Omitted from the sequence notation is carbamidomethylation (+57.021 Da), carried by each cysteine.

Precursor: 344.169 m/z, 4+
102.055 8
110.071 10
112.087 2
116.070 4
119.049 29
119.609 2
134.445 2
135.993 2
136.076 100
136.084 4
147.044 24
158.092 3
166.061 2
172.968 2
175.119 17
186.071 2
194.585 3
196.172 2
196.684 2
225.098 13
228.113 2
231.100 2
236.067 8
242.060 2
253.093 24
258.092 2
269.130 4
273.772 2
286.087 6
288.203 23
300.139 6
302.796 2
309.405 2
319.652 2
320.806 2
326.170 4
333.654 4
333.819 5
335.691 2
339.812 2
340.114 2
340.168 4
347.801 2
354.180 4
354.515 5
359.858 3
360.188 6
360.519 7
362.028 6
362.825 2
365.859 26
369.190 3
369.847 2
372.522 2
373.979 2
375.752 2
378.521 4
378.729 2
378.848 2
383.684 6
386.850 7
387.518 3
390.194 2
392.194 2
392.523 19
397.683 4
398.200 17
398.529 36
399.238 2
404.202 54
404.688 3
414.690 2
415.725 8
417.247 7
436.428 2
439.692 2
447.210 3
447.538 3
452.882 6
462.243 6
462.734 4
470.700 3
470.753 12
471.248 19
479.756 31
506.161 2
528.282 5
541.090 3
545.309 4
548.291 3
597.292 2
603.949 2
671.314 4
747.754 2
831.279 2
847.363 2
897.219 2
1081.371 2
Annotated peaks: 175.119 y1+ +R, 288.203 y2+ +L, 417.247 y3+ +E, 545.309 y4+ +Q, 415.725 y6++ +RE, 479.756 y7++ +Q, 548.291 y8++ +H, 365.859 y8+++, 404.202 y9+++ +D, 362.825 b8+++, 158.092 y1-NH3+, 399.238 y3-H2O+, 528.282 y4-NH3+, 470.753 y7-H2O++, 471.248 y7-NH3++, 597.292 y9-NH3++, 470.700 b7-NH3++, 225.098 internal DH-CO, 253.093 internal DH, 102.055 immonium E, 110.071 immonium H, 112.087 immonium R-NH3, 136.076 immonium Y
Putative peptide: YDHQREQELR
Est. probability: 99%
PTMs: none; Monoisotopic mass: 1372.6484 Da; Backbone bonds with an ion: 8 of 9; Protein: Calponin-1 (CNN1, P51911); Location: 26-35; Order not shown by the fragments: R5-E6

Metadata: This sample is of Homo sapiens origin. Digestion protease: trypsin. The data were collected using HCD fragmentation.